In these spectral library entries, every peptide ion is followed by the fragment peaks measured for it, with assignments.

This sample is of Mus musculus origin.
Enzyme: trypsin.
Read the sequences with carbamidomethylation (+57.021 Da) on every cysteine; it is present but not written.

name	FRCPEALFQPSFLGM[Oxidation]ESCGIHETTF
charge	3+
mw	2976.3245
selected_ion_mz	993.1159
(101.0709 13) immonium Q
(110.0715 9) immonium H
(120.0809 100) immonium F
(136.0757 14)
(138.0546 9)
(165.1015 11)
(166.0858 9) y1
(167.0812 9) internal-PS-H2O
(175.1182 8)
(185.0919 13) internal-PS
(204.0855 9)
(233.1637 9)
(267.1073 8) internal-HE
(267.1343 8) y2
(276.1337 25) internal-FQ
(314.1483 13) internal-PSF-H2O
(332.1601 16) internal-PSF
(437.7141 10) b7²⁺
(511.2477 11) b8²⁺
(575.2792 10) b9²⁺
(575.7812 10) b9²⁺ iso1
(634.2785 23) y5
(690.3023 12) b5
(761.3362 30) b6
(804.3837 9) y7
(846.4187 13)
(874.4241 63) b7
(915.3998 17)
(964.4197 9) y8
(1021.4900 46) b8
(1051.4510 11) y9
(1052.4564 11) y18²⁺
(1121.5636 19)
(1149.5490 77) b9
(1180.4960 8) y10
(1320.5560 12) y12-CH4SO
(1321.5410 13)
(1334.6262 9)
(1384.5465 20) y12
(1765.7806 8)
$$$$
ID confidence: 0.98